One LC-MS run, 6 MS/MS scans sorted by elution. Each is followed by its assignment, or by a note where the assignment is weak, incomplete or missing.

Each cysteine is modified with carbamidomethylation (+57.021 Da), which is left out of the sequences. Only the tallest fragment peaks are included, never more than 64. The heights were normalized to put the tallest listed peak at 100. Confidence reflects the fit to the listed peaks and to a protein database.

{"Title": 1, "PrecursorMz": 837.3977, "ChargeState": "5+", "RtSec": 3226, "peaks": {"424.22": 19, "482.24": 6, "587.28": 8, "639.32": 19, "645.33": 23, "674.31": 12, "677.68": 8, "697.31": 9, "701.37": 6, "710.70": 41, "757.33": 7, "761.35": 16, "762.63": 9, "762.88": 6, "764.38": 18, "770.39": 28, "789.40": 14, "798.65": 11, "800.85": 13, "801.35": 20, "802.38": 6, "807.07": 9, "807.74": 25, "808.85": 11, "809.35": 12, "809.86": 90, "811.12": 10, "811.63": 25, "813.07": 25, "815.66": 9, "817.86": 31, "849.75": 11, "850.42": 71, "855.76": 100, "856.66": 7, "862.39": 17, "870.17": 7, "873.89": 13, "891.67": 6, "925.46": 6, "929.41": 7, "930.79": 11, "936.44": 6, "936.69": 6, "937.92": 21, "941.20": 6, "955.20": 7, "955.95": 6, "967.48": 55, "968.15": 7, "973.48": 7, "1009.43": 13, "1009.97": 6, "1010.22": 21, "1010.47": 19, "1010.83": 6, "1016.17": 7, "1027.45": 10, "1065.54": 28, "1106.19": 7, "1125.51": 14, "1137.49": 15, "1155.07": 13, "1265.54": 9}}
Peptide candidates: not identified
Observed mass: 4181.952 Da

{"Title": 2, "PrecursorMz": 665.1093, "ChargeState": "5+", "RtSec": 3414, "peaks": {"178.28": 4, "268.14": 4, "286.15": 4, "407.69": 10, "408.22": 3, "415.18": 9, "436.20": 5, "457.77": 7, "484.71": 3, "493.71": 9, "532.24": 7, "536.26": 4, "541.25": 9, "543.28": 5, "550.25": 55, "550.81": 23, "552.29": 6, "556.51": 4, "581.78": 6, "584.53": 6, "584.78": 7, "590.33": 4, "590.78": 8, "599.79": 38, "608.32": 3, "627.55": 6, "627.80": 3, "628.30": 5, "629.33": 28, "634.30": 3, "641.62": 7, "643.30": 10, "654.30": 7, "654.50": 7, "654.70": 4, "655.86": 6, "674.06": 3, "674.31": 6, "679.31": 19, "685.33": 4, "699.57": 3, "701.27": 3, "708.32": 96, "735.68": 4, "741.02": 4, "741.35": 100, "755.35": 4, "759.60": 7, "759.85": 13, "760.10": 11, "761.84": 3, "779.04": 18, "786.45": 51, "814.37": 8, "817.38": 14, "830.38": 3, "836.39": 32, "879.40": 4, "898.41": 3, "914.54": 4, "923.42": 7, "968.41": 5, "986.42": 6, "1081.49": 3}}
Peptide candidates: {"ERPGSTGEGDLVSLREN(deam)DM(ox)KPPDNTDSASTK selected as M+1": "80%", "ERPGSTGEGDLVSLRENDM(ox)KPPDN(deam)TDSASTK selected as M+1": "10%"}
Observed mass: 3320.510 Da (M+1 peak)
Labelled peaks (best match): 268.14 (b2-H2O) | 286.15 (b2) | 407.69 (b8++) | 415.18 (internal EGDL) | 436.20 (b9++) | 484.71 (b10-H2O++) | 493.71 (b10++) | 541.25 (b11-H2O++) | 550.25 (b11++) | 590.78 (b12-H2O++) | 599.79 (b12++) | 628.30 (b6) | 634.30 (b13-H2O++) | 641.62 (y17+++) | 643.30 (b13++) | 679.31 (y18+++) | 685.33 (b7) | 708.32 (y19+++) | 741.35 (y20+++) | 761.84 (y14++) | 779.04 (y21+++) | 814.37 (b8) | 817.38 (y22+++) | 836.39 (y23+++) | 879.40 (y24+++) | 898.41 (y25+++) | 968.41 (b10-H2O) | 986.42 (b10) | 1081.49 (b11-H2O)

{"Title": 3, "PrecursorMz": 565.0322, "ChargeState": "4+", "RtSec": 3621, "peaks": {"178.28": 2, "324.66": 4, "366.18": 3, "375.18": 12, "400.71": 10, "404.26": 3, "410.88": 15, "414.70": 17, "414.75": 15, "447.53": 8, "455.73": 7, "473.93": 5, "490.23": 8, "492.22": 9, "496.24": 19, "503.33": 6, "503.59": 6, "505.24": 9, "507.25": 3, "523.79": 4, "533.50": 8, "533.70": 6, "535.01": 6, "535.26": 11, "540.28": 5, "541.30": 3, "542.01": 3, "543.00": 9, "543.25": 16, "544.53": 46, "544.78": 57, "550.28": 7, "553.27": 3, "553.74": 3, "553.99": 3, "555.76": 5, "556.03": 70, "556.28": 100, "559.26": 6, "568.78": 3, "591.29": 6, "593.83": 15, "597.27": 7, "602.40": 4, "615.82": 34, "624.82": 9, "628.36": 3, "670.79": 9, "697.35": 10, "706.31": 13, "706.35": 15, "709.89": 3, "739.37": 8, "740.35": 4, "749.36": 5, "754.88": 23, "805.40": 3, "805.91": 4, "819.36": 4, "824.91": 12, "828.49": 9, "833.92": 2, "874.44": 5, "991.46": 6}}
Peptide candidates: {"RSTM(ox)VGTPYWM(diox)APEVVTRK": "60%", "RSTM(ox)VGTPYW(diox)MAPEVVTRK": "25%"}
Observed mass: 2256.100 Da
Labelled peaks (best match): 324.66 (b6++) | 366.18 (b7-H2O++) | 375.18 (b7++) | 404.26 (y3) | 414.70 (b8-H2O++) | 414.75 (y7++) | 492.22 (b4) | 496.24 (b9-H2O++) | 503.33 (y4) | 503.59 (y12+++) | 505.24 (b9++) | 556.28 (y14+++) | 591.29 (b5) | 602.40 (y5) | 615.82 (y10-H2O++) | 624.82 (y10++) | 670.79 (b11-H2O++) | 697.35 (y11-H2O++) | 706.31 (b12-H2O++) | 706.35 (y11++) | 749.36 (b7) | 754.88 (y12++) | 805.40 (y13++) | 805.91 (y13++ iso1) | 819.36 (b14-H2O++) | 824.91 (y14-H2O++) | 828.49 (y7) | 833.92 (y14++) | 874.44 (y15-H2O++) | 991.46 (b9-H2O)

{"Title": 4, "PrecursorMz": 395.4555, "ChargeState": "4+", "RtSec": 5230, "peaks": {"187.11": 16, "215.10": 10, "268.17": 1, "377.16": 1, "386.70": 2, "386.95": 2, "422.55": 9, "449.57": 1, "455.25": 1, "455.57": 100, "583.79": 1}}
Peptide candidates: {"DVVVQ(deam)HVHFDGLGR": "40%"}
Observed mass: 1577.793 Da
Labelled peaks: 187.11 (a2) | 215.10 (b2) | 422.55 (y11+++) | 455.57 (y12+++) | 583.79 (y10++)

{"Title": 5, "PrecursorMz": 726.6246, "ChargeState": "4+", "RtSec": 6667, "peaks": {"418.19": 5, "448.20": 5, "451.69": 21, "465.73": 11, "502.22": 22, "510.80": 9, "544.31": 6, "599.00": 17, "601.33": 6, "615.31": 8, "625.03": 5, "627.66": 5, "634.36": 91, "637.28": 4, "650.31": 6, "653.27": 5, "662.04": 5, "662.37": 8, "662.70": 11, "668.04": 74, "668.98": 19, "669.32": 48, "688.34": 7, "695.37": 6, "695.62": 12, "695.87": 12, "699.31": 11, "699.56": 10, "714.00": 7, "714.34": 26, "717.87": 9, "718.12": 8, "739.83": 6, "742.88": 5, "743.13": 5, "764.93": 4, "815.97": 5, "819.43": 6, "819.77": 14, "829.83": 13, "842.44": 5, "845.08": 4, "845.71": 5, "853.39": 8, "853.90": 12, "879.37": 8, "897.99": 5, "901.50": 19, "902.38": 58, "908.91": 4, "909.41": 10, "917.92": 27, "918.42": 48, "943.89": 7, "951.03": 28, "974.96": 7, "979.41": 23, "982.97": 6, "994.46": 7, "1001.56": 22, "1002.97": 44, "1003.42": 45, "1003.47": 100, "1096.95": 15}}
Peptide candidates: {"RRPGEPTLIPELSLAGNVTPNDQCP(ox)R": "35%"}
Observed mass: 2902.469 Da
Labelled peaks: 448.20 (y3) | 451.69 (y7++) | 502.22 (y8++) | 510.80 (b9++) | 544.31 (b15+++) | 601.33 (b17+++) | 634.36 (b18+++) | 637.28 (y11++) | 668.04 (b19+++) | 815.97 (b15++) | 819.43 (b23+++) | 819.77 (b23+++ iso1) | 901.50 (b17++) | 902.38 (y7) | 951.03 (b18++) | 1001.56 (b19++) | 1003.42 (y8)

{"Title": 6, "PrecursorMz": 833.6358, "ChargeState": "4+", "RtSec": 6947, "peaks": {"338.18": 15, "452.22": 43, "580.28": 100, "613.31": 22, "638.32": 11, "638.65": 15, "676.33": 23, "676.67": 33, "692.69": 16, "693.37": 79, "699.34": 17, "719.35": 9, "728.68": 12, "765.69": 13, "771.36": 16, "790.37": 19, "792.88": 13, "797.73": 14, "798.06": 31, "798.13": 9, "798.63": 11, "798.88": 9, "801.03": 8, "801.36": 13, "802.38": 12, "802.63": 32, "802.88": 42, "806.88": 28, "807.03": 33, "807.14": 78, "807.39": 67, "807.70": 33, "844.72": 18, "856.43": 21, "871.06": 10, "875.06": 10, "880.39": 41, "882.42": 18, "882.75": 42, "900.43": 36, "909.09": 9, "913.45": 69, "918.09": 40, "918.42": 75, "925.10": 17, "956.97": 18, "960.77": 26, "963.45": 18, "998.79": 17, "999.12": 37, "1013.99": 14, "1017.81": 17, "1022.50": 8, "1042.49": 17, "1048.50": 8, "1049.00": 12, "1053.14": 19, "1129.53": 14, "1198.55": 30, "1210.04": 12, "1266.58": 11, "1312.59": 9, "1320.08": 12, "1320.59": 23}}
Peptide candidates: unassigned
Observed mass: 3330.514 Da

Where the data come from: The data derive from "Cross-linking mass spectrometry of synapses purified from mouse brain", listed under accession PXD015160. Sample source (organism): Mus musculus. Cross-linking mass spectrometry of mouse hippocampal synaptosomes cross-linked with DSSO to map synaptic protein complexes. Three biologically independent replicates were analysed, each fractionated by strong cation exchange. Synaptosomes cross-linked with 1 mM DSSO, urea denaturation, DTT/iodoacetamide, Lys-C and trypsin digestion, C18 desalting, SCX fractionation; C18 reversed-phase LC, Orbitrap Fusion CID-MS2-MS3-ETD-MS2. The sample: material: hippocampal synaptosomes; treatment: DSSO cross-linking. enzyme=trypsin. The mass spectrometer used was LTQ Orbitrap, with CID as the fragmentation method.